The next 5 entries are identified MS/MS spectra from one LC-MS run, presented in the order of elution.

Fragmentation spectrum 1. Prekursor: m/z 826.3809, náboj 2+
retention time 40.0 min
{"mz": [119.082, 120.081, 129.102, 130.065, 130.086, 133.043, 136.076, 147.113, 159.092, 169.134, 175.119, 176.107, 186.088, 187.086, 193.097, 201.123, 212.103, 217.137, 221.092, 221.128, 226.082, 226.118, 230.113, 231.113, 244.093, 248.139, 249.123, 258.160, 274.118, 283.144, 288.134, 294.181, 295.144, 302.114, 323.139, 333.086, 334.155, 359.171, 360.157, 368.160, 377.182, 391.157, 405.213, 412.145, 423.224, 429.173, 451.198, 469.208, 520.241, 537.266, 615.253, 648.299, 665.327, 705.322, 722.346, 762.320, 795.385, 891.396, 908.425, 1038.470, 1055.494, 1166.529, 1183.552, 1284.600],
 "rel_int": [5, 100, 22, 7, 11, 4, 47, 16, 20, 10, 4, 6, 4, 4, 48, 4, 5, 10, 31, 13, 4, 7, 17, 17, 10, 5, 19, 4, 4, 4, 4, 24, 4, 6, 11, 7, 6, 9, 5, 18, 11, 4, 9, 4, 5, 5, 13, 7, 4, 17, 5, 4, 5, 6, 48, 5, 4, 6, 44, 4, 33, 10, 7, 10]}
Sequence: GYFTQFWGQNQ(deam)FK, probable
Peaks accounted for:
147.113 → y1
294.181 → y2
423.224 → y3
537.266 → y4
665.327 → y5
722.346 → y6
908.425 → y7
1055.494 → y8
1183.552 → y9
1284.600 → y10
221.092 → b2
368.160 → b3
469.208 → b4
129.102 → y1-H2O
130.086 → y1-NH3
405.213 → y3-H2O
520.241 → y4-NH3
648.299 → y5-NH3
705.322 → y6-NH3
891.396 → y7-NH3
1038.470 → y8-NH3
1166.529 → y9-NH3
451.198 → b4-H2O
193.097 → a2
186.088 → GQ internal
212.103 → TQ-H2O internal
221.128 → FT-CO internal
230.113 → TQ internal
231.113 → FT-H2O internal
244.093 → NQ(deam) internal
249.123 → FT internal
334.155 → FW internal
359.171 → FTQ-H2O internal
377.182 → FTQ internal
429.173 → GQNQ(deam) internal
120.081 → imm(F)
136.076 → imm(Y)
159.092 → imm(W)

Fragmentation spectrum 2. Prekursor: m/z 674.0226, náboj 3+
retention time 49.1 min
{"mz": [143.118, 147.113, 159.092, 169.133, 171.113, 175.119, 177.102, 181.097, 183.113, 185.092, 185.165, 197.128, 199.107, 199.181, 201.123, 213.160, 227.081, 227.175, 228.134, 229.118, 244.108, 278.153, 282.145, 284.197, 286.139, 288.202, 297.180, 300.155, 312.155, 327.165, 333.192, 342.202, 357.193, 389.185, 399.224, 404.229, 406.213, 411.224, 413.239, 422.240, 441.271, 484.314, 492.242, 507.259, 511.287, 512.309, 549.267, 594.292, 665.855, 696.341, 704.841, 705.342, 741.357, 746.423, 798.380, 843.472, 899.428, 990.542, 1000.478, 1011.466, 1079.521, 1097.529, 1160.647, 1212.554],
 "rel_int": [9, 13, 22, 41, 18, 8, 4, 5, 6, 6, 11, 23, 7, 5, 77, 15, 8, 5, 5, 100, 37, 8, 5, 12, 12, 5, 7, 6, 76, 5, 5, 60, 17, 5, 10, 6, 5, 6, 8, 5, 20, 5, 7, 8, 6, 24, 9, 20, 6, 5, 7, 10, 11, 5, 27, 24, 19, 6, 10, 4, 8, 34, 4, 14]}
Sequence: DLLVAVPVDPTTGFSTQMK isolated at M+1, confident
Peaks accounted for:
147.113 → y1
278.153 → y2
406.213 → y3
507.259 → y4
594.292 → y5
741.357 → y6
798.380 → y7
899.428 → y8
1000.478 → y9
1097.529 → y10
549.267 → y10++
1212.554 → y11
704.841 → y13++
229.118 → b2
342.202 → b3
441.271 → b4
512.309 → b5
389.185 → y3-NH3
1079.521 → y10-H2O
201.123 → a2
484.314 → a5
143.118 → VA-CO internal
169.133 → VP-CO internal
171.113 → VA internal
181.097 → PT-H2O internal
185.165 → LV-CO internal
197.128 → VP internal
199.107 → PT internal
199.181 → LL-CO internal
213.160 → LV internal
227.175 → LL internal
282.145 → PTT-H2O internal
284.197 → LVA internal
300.155 → PTT internal
312.155 → PVD internal
411.224 → VPVD internal
705.342 → y13++ isotope

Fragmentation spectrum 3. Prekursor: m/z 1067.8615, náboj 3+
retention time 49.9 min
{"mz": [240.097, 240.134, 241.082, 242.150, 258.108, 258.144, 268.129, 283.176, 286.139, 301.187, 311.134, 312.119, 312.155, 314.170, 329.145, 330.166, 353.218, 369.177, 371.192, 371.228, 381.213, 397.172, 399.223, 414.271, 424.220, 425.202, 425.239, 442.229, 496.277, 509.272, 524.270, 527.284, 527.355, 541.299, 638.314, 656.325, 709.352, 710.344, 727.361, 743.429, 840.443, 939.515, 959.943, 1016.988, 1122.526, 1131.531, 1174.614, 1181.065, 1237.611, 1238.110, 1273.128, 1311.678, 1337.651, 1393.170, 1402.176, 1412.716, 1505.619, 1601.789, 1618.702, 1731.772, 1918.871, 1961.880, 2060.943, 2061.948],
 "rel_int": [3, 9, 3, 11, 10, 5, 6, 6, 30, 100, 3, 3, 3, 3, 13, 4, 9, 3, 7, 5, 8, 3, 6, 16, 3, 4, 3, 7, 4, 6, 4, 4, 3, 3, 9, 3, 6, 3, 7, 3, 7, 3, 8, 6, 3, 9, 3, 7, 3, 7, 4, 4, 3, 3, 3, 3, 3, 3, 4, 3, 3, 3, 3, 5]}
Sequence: EGVIQEALVETIGC(cam)TGMTHSAAMASEILPGK isolated at M+1, probable; or DGIIQEALVETIGC(cam)TGMTHSAAMASEILPGK isolated at M+1, unlikely
The fragments do not clearly separate these candidates.
Peaks accounted for for the first candidate:
301.187 → y3
414.271 → y4
527.355 → y5
743.429 → y7
1174.614 → y12
1311.678 → y13
1412.716 → y14
1918.871 → y19
959.943 → y19++
1131.531 → y22++
1181.065 → y23++
1237.611 → y24++
1273.128 → y25++
1337.651 → y26++
286.139 → b3
399.223 → b4
527.284 → b5
656.325 → b6
727.361 → b7
840.443 → b8
939.515 → b9
283.176 → y3-H2O
1122.526 → y22-H2O++
1393.170 → y27-NH3++
268.129 → b3-H2O
381.213 → b4-H2O
509.272 → b5-H2O
638.314 → b6-H2O
709.352 → b7-H2O
258.144 → a3
371.228 → a4
240.097 → QE-H2O internal
242.150 → IQ internal
258.108 → QE internal
311.134 → QEA-H2O internal
312.155 → VET-H2O internal
314.170 → EAL internal
329.145 → QEA internal
330.166 → VET internal
371.192 → IQE internal
442.229 → IQEA internal
1238.110 → y24++ isotope

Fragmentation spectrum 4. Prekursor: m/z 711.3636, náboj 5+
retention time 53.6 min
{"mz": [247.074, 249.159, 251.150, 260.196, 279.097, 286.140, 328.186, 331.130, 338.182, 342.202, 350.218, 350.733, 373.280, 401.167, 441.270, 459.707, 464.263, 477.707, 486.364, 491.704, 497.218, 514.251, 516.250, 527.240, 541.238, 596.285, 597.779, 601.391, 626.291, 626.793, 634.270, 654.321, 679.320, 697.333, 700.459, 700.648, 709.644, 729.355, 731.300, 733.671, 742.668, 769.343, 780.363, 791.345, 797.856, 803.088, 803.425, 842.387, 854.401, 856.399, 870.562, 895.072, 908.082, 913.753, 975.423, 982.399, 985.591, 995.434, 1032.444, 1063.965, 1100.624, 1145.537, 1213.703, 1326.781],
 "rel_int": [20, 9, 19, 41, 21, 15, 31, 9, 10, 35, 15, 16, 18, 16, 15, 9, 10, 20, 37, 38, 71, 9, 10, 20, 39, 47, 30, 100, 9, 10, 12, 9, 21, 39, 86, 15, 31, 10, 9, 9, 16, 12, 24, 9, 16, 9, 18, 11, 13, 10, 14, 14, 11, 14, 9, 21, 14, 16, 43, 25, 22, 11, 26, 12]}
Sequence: DMIHVTYDGLYDDTHVGGHVLIDDGLVDLLIK isolated at M+1, confident
Peaks accounted for:
260.196 → y2
373.280 → y3
486.364 → y4
601.391 → y5
700.459 → y6
350.733 → y6++
870.562 → y8
985.591 → y9
1100.624 → y10
1213.703 → y11
1326.781 → y12
803.088 → y22+++
247.074 → b2
497.218 → b4
596.285 → b5
697.333 → b6
975.423 → b8
1032.444 → b9
1145.537 → b10
995.434 → b18++
1063.965 → b19++
709.644 → b19+++
742.668 → b20+++
780.363 → b21+++
856.399 → b23+++
913.753 → b25+++
679.320 → b6-H2O
842.387 → b7-H2O
251.150 → IH internal
279.097 → YD internal
286.140 → DGL internal
328.186 → LVD internal
338.182 → HVT internal
342.202 → LID internal
350.218 → IHV internal
401.167 → IDDG internal
441.270 → VLID internal
803.425 → y22+++ isotope

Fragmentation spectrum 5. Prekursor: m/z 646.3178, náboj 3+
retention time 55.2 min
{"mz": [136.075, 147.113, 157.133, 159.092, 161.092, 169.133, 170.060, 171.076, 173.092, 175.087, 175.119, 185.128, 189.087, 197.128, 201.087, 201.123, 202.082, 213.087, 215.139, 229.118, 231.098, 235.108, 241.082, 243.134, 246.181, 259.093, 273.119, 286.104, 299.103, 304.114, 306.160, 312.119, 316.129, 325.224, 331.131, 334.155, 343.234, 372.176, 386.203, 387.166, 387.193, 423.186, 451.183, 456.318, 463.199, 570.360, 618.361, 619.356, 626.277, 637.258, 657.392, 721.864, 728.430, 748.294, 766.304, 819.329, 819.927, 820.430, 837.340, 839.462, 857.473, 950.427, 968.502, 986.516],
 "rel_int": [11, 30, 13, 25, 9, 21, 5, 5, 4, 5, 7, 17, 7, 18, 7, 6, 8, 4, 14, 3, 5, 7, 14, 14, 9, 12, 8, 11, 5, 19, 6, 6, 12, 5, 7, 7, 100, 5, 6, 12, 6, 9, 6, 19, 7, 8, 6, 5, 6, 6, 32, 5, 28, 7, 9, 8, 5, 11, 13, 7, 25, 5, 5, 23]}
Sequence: TSDFWEALEEASNLPVK isolated at M+1, confident
Peaks accounted for:
147.113 → y1
246.181 → y2
343.234 → y3
456.318 → y4
570.360 → y5
657.392 → y6
728.430 → y7
857.473 → y8
986.516 → y9
189.087 → b2
304.114 → b3
451.183 → b4
637.258 → b5
766.304 → b6
837.340 → b7
950.427 → b8
325.224 → y3-H2O
839.462 → y8-H2O
968.502 → y9-H2O
171.076 → b2-H2O
286.104 → b3-H2O
748.294 → b6-H2O
819.329 → b7-H2O
161.092 → a2
423.186 → a4
157.133 → AL-CO internal
169.133 → PV-CO internal
173.092 → EA-CO internal
185.128 → AL internal
197.128 → PV internal
201.087 → EA internal
202.082 → SN internal
215.139 → LE-CO internal
231.098 → EE-CO internal
241.082 → EE-H2O internal
243.134 → LE internal
259.093 → EE internal
273.119 → ASN internal
306.160 → FW-CO internal
316.129 → WE internal
334.155 → FW internal
372.176 → LEE internal
386.203 → ASNL internal
387.166 → WEA internal
463.199 → FWE internal
159.092 → imm(W)

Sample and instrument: Enzyme used for proteolysis: trypsin. Peptides were fragmented with HCD and the spectra were recorded on Q Exactive.